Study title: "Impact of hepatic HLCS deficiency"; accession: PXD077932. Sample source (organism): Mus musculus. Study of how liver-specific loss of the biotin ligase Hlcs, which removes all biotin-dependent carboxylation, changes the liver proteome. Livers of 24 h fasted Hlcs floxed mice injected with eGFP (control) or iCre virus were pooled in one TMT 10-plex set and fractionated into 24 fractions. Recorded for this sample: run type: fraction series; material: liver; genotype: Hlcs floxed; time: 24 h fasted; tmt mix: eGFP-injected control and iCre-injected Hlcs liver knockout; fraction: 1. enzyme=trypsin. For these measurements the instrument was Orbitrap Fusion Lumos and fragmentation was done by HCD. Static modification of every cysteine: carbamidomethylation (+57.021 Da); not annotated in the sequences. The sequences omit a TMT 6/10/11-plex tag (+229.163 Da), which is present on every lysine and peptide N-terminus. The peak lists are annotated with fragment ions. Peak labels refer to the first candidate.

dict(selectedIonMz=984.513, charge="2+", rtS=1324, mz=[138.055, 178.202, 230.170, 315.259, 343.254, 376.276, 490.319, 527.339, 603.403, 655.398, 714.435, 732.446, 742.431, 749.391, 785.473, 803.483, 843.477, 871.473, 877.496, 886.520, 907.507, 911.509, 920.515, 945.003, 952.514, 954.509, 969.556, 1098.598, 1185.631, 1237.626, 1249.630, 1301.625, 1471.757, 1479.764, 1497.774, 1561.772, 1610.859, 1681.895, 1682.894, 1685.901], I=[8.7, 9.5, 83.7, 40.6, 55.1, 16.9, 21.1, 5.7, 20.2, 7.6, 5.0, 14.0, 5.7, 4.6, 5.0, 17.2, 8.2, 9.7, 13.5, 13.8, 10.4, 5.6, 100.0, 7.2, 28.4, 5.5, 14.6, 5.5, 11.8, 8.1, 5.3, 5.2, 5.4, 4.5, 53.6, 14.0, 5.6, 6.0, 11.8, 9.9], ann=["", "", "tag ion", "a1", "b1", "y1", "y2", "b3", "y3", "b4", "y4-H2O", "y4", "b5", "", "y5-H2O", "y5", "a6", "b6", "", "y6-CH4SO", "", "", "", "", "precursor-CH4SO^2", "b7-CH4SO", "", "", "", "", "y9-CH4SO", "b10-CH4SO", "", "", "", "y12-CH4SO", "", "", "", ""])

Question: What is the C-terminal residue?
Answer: That is lysine (K).

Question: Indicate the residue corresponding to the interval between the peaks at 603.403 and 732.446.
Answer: The gap is 129.043, which matches glutamate (E), residue mass 129.043.

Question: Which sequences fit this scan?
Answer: LPSQSEM[Oxidation]M[Oxidation]AEINK, 99%

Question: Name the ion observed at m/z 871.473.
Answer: The ion b6 gives the peak at m/z 871.473; it corresponds to the first 6 residues (LPSQSE), charge 1+.

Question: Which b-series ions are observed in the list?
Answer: b1, b3, b4, b5 and b6.